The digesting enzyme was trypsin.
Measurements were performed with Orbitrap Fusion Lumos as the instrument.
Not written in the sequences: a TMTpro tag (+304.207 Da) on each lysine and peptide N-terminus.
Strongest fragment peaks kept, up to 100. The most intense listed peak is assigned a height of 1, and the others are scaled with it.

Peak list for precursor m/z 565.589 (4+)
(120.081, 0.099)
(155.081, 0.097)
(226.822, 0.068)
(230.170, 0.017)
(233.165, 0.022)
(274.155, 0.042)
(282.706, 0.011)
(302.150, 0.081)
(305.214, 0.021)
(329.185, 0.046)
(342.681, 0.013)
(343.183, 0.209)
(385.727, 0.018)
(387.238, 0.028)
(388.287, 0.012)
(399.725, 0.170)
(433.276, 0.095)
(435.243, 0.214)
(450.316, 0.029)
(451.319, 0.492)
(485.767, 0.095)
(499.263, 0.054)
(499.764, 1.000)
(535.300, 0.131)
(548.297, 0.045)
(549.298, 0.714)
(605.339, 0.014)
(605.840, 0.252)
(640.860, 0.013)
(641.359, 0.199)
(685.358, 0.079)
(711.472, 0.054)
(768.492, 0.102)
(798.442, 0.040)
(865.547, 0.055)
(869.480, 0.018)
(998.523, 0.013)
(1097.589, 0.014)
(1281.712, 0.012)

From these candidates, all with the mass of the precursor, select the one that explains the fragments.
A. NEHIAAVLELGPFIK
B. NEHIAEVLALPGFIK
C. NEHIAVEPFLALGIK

Candidate B: NEHIAEVLALPGFIK.

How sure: secure, 99%
Identified fragments: b6²⁺ 499.76, b7²⁺ 549.30, y1 451.32, b8²⁺ 605.84, b5²⁺ 435.24, b3²⁺ 343.18, b9²⁺ 641.36, b4²⁺ 399.73, y4 768.49, imm(F) 120.08, int. PG 155.08, y5²⁺ 433.28, int. PGF 302.15, b3 685.36, y5 865.55, y3 711.47, b2 548.30, b4 798.44, whole tag 305.21, b5 869.48, b7 1097.59, b6 998.52, b9 1281.71, y2²⁺ 282.71